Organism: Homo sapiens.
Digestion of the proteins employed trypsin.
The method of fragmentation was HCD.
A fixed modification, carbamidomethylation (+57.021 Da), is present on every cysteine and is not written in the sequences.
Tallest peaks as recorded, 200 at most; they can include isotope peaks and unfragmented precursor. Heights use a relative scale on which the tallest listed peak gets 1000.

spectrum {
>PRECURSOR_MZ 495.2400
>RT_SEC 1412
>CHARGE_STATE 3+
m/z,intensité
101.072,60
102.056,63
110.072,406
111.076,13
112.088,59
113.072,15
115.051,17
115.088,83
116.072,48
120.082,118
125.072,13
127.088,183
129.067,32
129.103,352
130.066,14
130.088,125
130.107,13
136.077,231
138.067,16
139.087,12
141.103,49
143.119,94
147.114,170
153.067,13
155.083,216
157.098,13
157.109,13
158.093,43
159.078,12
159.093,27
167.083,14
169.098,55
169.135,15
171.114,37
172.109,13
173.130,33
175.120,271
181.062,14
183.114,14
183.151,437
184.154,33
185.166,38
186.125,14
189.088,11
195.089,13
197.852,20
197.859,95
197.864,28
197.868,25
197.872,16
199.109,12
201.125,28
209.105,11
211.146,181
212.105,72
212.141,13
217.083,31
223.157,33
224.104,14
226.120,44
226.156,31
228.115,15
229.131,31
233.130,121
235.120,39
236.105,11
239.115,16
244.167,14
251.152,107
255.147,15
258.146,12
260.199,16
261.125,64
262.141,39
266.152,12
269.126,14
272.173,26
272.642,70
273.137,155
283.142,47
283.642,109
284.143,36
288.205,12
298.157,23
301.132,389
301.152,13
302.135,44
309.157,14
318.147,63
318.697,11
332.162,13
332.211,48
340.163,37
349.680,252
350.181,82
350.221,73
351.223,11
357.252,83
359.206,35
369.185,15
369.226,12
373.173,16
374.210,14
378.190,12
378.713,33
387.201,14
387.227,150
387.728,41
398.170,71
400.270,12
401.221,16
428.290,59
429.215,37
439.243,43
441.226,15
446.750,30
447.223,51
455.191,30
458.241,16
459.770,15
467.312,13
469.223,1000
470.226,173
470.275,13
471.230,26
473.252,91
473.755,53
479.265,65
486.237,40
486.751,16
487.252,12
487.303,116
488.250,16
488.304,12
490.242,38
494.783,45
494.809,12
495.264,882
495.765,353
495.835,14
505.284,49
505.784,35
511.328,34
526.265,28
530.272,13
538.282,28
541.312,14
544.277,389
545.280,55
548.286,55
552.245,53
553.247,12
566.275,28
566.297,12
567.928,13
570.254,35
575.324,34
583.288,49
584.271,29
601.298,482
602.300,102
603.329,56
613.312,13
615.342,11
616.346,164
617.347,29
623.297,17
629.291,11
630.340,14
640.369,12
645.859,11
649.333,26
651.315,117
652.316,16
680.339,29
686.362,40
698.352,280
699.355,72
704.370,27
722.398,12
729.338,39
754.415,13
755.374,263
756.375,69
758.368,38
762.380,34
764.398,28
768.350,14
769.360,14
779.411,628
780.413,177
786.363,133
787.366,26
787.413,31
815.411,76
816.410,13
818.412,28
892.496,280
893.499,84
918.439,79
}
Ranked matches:
  HYPAPYGPGPGQDK | near certain, 99%
PTMs: none
Calculated mass: 1482.6892 Da
Cleavages seen: 10 of 13
Protein match: Homeobox protein Hox-B6 (HOXB6, P17509)
Residues: 38-51
Observed mass: 1482.698 Da
Residues the ladder does not order: H1-Y2, P3-A4, G11-Q12
Peaks accounted for:
* 101.072 = imm Q
* 110.072 = imm H
* 111.076 = imm H iso1
* 127.088 = internal GP-28
* 129.103 = y(1)-18
* 130.088 = y(1)-17
* 130.107 = y(1)-18 iso1
* 136.077 = imm Y
* 141.103 = internal PA-28
* 147.114 = y(1)
* 155.083 = internal GP
* 169.098 = internal PA
* 212.105 = internal GPG
* 233.130 = internal YP-28
* 261.125 = internal YP
* 262.141 = y(2)
* 266.152 = internal PAP
* 272.642 = y(5)^2
* 273.137 = a(2)
* 283.142 = internal PGQ
* 283.642 = b(5)^2
* 284.143 = b(5)^2 iso1
* 301.132 = b(2)
* 301.152 = y(6)^2
* 302.135 = b(2) iso1
* 309.157 = internal GPGP
* 318.147 = internal PYG
* 332.162 = internal YPA
* 340.163 = internal GPGQ
* 349.680 = y(7)^2
* 350.181 = y(7)^2 iso1
* 369.185 = y(8)-18^2
* 373.173 = y(3)-17
* 378.190 = y(8)^2
* 398.170 = internal PGQD
* 429.215 = y(4)-18
* 441.226 = a(4)
* 447.223 = y(4)
* 469.223 = b(4)
* 470.226 = b(4) iso1
* 471.230 = b(4) iso2
* 486.237 = internal PAPYG
* 526.265 = y(5)-18
* 538.282 = a(5)
* 544.277 = y(5)
* 545.280 = y(5) iso1
* 552.245 = internal PGPGQD
* 553.247 = internal PGPGQD iso1
* 566.275 = b(5)
* 583.288 = y(6)-18
* 584.271 = y(6)-17
* 601.298 = y(6)
* 602.300 = y(6) iso1
* 680.339 = y(7)-18
* 698.352 = y(7)
* 699.355 = y(7) iso1
* 729.338 = b(6)
* 755.374 = y(8)
* 756.375 = y(8) iso1
* 758.368 = a(7)
* 768.350 = b(7)-18
* 769.360 = b(7)-18 iso1
* 786.363 = b(7)
* 787.366 = b(7) iso1
* 918.439 = y(9)